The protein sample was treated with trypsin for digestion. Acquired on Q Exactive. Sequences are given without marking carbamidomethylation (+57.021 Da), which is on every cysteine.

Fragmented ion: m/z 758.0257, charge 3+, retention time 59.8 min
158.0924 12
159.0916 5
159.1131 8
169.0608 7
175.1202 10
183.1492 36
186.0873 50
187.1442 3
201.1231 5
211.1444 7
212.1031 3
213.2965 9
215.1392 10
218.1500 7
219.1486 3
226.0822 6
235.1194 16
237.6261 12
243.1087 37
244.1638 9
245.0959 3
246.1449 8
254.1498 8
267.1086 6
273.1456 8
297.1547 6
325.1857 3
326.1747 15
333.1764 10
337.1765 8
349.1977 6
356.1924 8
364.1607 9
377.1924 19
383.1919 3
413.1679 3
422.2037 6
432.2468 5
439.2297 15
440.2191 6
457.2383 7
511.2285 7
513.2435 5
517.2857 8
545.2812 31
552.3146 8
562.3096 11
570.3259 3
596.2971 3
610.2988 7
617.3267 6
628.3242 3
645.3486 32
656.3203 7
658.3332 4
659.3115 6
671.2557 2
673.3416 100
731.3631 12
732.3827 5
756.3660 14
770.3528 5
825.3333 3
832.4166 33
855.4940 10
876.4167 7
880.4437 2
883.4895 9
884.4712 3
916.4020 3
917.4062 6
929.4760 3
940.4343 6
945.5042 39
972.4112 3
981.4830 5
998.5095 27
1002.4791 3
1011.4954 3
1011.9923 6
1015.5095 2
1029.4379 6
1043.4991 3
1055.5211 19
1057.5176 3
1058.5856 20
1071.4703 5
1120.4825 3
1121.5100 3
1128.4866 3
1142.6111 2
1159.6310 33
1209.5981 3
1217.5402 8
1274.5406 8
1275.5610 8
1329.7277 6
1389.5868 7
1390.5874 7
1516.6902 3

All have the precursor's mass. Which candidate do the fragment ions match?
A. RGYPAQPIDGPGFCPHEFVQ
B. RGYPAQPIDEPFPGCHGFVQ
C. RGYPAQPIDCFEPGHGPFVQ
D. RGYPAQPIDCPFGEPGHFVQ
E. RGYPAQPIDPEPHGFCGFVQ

Pick A, RGYPAQPIDGPGFCPHEFVQ. The counts of b and y ions that match are 20 for A, 12 for B, 12 for C, 12 for D and 12 for E.

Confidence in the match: 0.99
Peak annotations: internal-GPG = 212.1031, b4 2+ = 237.6261, y2 = 246.1449, b5 2+ = 273.1456, internal-PAQ = 297.1547, b6 2+ = 337.1765, a3 = 349.1977, internal-PHE = 364.1607, b3 = 377.1924, internal-PIDG = 383.1919, internal-PHEF = 511.2285, internal-HEFV = 513.2435, a5 = 517.2857, b5 = 545.2812, b12-H2O 2+ = 596.2971, internal-PHEFV = 610.2988, a6 = 645.3486, b6-NH3 = 656.3203, y5 = 659.3115, b6 = 673.3416, y6 = 756.3660, b8 = 883.4895, y7 = 916.4020, b17 2+ = 940.4343, b9-NH3 = 981.4830, b9 = 998.5095, b10 = 1055.5211, y9 = 1120.4825, b12 = 1209.5981, y10 = 1217.5402, y11 = 1274.5406, y12 = 1389.5868, y12 isotope = 1390.5874, b14 = 1516.6902